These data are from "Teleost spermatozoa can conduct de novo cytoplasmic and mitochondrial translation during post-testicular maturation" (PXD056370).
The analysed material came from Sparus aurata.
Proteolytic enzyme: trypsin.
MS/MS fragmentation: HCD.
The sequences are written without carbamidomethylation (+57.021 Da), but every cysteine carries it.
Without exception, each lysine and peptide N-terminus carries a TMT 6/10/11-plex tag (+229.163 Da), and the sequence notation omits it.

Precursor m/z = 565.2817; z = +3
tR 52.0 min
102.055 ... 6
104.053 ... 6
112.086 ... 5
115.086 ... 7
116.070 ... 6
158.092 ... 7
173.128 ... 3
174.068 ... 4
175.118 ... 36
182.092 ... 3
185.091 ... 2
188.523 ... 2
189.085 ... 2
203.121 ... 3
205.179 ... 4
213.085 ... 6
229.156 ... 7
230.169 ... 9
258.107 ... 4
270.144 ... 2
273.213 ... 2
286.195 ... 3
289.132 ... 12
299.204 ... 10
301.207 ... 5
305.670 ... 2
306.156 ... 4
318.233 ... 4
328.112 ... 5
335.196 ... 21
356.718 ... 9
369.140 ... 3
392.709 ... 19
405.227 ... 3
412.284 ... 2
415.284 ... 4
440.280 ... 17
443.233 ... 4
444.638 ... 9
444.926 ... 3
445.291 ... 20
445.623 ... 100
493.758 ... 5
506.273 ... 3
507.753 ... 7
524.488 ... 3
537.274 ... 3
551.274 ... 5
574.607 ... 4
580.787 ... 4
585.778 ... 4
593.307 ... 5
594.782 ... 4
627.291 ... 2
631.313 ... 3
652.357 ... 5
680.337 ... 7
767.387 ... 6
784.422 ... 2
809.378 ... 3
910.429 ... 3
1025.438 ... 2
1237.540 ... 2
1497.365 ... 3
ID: ARPDDTESSTVMR [99%]
Monoisotopic mass: 1692.8304 Da; Cleavages seen: 11 of 12; Organism: Sparus aurata; Order not shown by the fragments: P3-D4
Labelled peaks: imm E = 102.055; imm M = 104.053; imm R-NH3 = 112.086; y1-NH3 = 158.092; y1 = 175.118; int(PD-CO) = 185.091; int(ST) = 189.085; y3^2+ = 203.121; int(PD) = 213.085; b2^2+ = 229.156; tag ion = 230.169; a1 = 273.213; y2-NH3 = 289.132; b1 = 301.207; y2 = 306.156; int(PDD) = 328.112; b4^2+ = 335.196; b5^2+ = 392.709; y3 = 405.227; b2-NH3 = 440.280; b6^2+ = 443.233; y4 = 506.273; b7^2+ = 507.753; b8^2+ = 551.274; b9-H2O^2+ = 585.778; y5 = 593.307; b9^2+ = 594.782; b4-NH3 = 652.357; y6 = 680.337; b5-NH3 = 767.387; b5 = 784.422; y7 = 809.378; y8 = 910.429; y9 = 1025.438; y11 = 1237.540